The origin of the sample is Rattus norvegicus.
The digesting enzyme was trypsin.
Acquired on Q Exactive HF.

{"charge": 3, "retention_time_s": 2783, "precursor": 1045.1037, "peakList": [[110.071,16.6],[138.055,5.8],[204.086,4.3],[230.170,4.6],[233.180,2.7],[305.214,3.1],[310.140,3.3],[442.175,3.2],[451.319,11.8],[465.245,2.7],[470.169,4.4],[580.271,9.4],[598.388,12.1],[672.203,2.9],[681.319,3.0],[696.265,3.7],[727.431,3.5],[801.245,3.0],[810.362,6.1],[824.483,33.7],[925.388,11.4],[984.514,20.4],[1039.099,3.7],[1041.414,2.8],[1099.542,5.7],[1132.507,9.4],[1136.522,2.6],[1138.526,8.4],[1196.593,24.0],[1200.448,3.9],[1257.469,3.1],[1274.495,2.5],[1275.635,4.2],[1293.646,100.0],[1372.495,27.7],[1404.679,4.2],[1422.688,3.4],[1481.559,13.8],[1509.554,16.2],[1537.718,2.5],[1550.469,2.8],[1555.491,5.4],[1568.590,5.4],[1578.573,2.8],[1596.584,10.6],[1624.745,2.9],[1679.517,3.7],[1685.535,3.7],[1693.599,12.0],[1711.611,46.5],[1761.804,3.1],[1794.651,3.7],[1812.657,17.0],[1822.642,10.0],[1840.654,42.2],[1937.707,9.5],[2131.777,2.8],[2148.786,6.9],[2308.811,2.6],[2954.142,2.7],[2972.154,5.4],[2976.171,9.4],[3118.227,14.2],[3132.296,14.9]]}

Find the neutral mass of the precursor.
3132.289 Da = 3 × (m/z − 1.00728).

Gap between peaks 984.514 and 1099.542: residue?
Here the gap is 115.028, a match for aspartate (D) with its residue mass of 115.027.

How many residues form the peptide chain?
It contains 21 residues.

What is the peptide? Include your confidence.
[TMTpro]-C[Carbamidomethyl]DTEDDC[Carbamidomethyl]GDHSDEPPDC[Carbamidomethyl]PEFK[TMTpro] (very high)

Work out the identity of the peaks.
mz,ion
110.071,Imm-H
305.214,cleaved tag
310.140,internal PPD
451.319,y1
465.245,b1
470.169,internal PPDC[Carbamidomethyl]
580.271,b2
598.388,y2
681.319,b3
696.265,internal PPDC[Carbamidomethyl]PE
727.431,y3
810.362,b4
824.483,y4
925.388,b5
984.514,y5
1039.099,p-H2O+++
1099.542,y6
1196.593,y7
1200.448,b7
1257.469,b8
1275.635,y8-H2O
1293.646,y8
1372.495,b9
1404.679,y9-H2O
1422.688,y9
1481.559,a10
1509.554,b10
1537.718,y10
1568.590,a11
1578.573,b11-H2O
1596.584,b11
1624.745,y11
1693.599,b12-H2O
1711.611,b12
1761.804,y12
1812.657,a13
1822.642,b13-H2O
1840.654,b13
1937.707,b14
2131.777,b16-H2O

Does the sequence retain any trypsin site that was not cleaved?
None.